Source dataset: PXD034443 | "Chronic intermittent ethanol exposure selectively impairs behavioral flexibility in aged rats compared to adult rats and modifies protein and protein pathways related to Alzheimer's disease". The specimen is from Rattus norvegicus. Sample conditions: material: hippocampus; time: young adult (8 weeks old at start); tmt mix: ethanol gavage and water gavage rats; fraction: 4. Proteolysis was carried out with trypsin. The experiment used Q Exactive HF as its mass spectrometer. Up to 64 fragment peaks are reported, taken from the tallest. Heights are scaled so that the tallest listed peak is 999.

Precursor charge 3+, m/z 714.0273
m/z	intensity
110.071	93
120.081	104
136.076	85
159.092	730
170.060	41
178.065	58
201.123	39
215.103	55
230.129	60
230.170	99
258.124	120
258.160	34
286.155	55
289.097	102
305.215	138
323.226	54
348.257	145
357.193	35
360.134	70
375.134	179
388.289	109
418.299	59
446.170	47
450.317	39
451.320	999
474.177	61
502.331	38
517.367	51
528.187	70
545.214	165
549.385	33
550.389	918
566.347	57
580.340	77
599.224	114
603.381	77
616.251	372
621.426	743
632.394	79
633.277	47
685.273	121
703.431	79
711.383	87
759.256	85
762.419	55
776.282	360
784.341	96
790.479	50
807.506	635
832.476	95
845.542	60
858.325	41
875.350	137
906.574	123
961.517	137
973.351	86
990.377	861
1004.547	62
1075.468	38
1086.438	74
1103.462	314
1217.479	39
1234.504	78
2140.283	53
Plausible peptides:
* C[+57.0215]QANAAC[+57.0215]VDLMVWAVK[+304.2071] (prob. 99%)
Molecular formula: C86[13C]7H151N23[15N]2O26S3
Calculated mass: 2139.0600 Da
Backbone bonds with an ion: 14 of 15
Organism: Rattus norvegicus
Measured neutral mass: 2139.060 Da
Assignments: 451.320 y1 | 550.389 y2 | 990.377 b9 | 621.426 y3 | 159.092 Imm-W | 807.506 y4 | 616.251 b6 | 776.282 b7 | 1103.462 b10 | 375.134 internal C[+57.0215]VD | 545.214 b5 | 305.215 intact tag | 875.350 b8 | 906.574 y5 | 258.124 internal WA | 599.224 b6-NH3 | 289.097 b2 | 973.351 b9-NH3 | 759.256 b7-NH3 | 1234.504 b11 | 1086.438 b10-NH3 | 528.187 b5-NH3 | 360.134 b3 | 474.177 b4 | 230.129 internal WA-CO | 286.155 internal VW | 215.103 internal VD | 790.479 y4-NH3 | 446.170 internal AC[+57.0215]VD | 858.325 b8-NH3 | 1217.479 b11-NH3 | 1075.468 a10 | 357.193 internal VWA | 258.160 internal VW-CO